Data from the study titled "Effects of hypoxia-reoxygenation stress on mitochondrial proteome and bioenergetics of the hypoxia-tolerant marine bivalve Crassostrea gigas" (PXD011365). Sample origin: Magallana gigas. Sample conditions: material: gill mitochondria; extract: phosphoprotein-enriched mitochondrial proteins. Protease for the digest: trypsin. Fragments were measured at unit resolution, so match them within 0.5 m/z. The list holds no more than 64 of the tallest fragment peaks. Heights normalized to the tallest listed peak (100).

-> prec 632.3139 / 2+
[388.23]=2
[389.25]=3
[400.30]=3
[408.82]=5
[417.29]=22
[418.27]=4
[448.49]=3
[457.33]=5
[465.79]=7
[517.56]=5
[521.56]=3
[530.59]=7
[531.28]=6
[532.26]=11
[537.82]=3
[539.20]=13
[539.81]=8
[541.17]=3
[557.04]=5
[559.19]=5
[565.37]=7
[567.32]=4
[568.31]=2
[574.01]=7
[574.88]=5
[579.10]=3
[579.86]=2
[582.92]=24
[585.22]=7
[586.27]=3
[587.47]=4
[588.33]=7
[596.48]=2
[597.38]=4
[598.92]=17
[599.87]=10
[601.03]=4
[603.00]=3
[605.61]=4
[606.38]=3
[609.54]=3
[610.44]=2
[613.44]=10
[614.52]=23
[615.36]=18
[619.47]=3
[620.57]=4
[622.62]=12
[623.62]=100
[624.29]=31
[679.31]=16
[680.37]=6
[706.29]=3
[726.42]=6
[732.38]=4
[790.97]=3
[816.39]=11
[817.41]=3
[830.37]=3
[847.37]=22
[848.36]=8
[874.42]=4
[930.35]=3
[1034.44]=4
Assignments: 417.29 y3, 418.27 y3 isotope, 532.26 y4, 539.20 y8++, 567.32 b5-H2O, 582.92 y9++, 585.22 b5, 586.27 b5 isotope, 623.62 precursor-H2O++, 624.29 precursor-NH3++, 679.31 y5, 680.37 y5 isotope, 732.38 b6, 816.39 y6, 817.41 y6 isotope, 830.37 b7-NH3, 847.37 b7, 848.36 b7 isotope, 930.35 y7
ID: VSFNHFDKNR
Assignment confidence: 99%
PTMs: none
Formula: C56H82N18O16
Calculated mass: 1262.6156 Da
Share of listed intensity explained: 54%
Bonds covered: 7 of 9
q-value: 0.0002
Taxon: Magallana gigas
Order not fixed by the main ion series: K8-R10